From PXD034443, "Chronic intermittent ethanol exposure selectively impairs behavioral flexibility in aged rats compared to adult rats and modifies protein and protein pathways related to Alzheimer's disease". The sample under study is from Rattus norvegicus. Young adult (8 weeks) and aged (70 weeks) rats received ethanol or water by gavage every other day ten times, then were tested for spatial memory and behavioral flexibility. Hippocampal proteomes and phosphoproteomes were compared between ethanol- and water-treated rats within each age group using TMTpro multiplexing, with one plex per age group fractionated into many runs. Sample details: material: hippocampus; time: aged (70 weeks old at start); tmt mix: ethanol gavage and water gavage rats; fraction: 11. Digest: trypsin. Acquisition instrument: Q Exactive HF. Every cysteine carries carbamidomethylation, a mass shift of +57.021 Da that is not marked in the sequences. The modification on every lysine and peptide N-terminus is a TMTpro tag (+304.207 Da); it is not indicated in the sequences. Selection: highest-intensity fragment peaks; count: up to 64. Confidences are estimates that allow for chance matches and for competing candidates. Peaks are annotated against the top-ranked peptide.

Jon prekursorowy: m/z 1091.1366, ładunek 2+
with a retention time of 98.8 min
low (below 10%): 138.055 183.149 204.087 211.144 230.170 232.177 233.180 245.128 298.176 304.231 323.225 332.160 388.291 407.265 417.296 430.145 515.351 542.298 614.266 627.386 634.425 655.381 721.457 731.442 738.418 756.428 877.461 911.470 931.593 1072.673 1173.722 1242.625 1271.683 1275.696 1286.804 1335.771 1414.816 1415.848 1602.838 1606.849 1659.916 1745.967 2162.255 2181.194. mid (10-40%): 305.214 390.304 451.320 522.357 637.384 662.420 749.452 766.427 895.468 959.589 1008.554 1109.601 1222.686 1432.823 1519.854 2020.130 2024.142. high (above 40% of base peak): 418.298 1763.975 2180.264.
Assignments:
418.298 b1
1763.975 y13
390.304 a1
1109.601 y7
1432.823 y10
522.357 y2
749.452 b4
305.214 whole tag
451.320 y1
895.468 y5
1222.686 y8
766.427 y4
662.420 b3
1008.554 y6
637.384 y3
959.589 b6
1519.854 y11
1072.673 b7
1659.916 b12
655.381 int(PFSPII)
542.298 int(PFSPI)
332.160 int(PFS)
634.425 a3
721.457 a4
1745.967 y13-H2O
1173.722 b8
731.442 b4-H2O
1415.848 b10
211.144 int(PI)
931.593 a6
515.351 b2
1414.816 y10-H2O
245.128 int(PF)
183.149 int(PI-CO)
877.461 y5-H2O
1286.804 b9
1335.771 y9
298.176 int(SPI)
Rank 1: LPFSPIITLEEDAK (secure)
Precursor mass error: -0.1 ppm
Explained intensity: 75%
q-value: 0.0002
Order taken from the database: none